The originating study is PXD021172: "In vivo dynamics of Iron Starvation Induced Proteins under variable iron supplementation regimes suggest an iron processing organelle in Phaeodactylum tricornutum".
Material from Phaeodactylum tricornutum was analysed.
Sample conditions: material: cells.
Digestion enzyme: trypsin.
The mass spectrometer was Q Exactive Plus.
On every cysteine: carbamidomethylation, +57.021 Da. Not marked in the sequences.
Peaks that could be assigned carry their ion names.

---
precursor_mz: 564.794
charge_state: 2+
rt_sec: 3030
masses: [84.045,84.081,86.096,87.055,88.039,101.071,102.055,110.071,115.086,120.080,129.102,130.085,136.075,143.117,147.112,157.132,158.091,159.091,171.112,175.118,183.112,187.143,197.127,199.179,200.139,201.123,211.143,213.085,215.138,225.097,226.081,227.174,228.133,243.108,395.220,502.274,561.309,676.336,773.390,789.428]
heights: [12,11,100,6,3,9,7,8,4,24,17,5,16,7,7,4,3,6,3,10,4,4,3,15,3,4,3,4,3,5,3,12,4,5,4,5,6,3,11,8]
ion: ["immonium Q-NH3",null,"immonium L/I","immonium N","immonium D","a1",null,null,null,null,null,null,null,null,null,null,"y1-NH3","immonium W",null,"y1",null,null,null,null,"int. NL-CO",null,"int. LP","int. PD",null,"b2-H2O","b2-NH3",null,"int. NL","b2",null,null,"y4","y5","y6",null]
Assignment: QNLPDLWSR
Confidence: secure, 99%
Also possible: nothing close
Molecular formula: C50H77N15O15 | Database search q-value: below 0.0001 | From protein: C2 domain-containing protein (PHATRDRAFT_50272, B7GDI8) | Location: 679-687 | Measured neutral mass: 1127.573 Da